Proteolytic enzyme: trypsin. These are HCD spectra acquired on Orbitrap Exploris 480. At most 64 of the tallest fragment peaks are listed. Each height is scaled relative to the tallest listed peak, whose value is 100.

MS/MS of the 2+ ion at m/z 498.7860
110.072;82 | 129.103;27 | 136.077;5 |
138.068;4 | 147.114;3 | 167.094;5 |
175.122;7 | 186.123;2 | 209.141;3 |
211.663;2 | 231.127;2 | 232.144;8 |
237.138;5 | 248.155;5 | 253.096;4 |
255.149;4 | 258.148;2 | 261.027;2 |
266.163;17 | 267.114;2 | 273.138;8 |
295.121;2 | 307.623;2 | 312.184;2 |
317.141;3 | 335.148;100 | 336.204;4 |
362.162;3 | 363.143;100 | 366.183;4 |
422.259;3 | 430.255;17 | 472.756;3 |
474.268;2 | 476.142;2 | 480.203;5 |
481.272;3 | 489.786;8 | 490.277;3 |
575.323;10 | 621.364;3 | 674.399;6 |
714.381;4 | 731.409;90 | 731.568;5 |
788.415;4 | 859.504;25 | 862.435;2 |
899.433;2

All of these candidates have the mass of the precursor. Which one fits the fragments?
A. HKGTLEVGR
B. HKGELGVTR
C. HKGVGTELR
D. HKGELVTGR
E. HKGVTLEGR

E
Matching b and y ions: 6 for A, 5 for B, 7 for C, 6 for D and 9 for E.

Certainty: 99%
Assigned peaks:
731.409  y7
110.072  immonium H
859.504  y8
430.255  y8²⁺
266.163  b2
575.323  y5
489.786  precursor-H2O²⁺
232.144  y2
175.122  y1
674.399  y6
248.155  b2-H2O
714.381  y7-NH3
490.277  precursor-NH3²⁺
422.259  b4
474.268  y4
258.148  GVT internal
186.123  KG internal